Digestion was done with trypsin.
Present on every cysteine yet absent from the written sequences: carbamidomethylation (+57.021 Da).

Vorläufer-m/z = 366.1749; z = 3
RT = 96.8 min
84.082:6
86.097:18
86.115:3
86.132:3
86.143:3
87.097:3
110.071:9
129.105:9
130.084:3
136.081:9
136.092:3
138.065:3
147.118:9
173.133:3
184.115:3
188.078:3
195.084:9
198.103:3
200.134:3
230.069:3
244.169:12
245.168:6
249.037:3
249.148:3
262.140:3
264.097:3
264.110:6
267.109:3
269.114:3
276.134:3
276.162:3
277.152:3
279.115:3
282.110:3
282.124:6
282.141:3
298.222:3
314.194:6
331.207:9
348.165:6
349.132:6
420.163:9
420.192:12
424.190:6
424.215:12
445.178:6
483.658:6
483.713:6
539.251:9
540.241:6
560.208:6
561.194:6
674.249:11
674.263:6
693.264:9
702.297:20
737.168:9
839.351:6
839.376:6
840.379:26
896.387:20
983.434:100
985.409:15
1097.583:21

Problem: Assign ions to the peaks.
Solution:
- y1, 147.12
- y3, 424.22
- y4, 539.25
- y5, 702.30
- y6, 839.38
- y6²⁺, 420.19
- y7, 896.39
- y8, 983.43
- b4²⁺, 198.10
- y1-H2O, 129.11
- y1-NH3, 130.08
- y8-NH3²⁺, 483.71
- b5-H2O, 540.24
- a2, 173.13
- int(SGH-H2O), 264.11
- int(SGH), 282.12
- K-NH3 immonium, 84.08
- L/I immonium, 86.10
- H immonium, 110.07

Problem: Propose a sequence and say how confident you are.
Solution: ISGHYDNYK
Est. probability: 0.99

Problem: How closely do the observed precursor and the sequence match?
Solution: Expected m/z 366.1735; deviation +4.0 ppm.

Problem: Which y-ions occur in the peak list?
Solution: y1, y3, y4, y5, y6, y7 and y8.

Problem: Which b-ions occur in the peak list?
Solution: b4.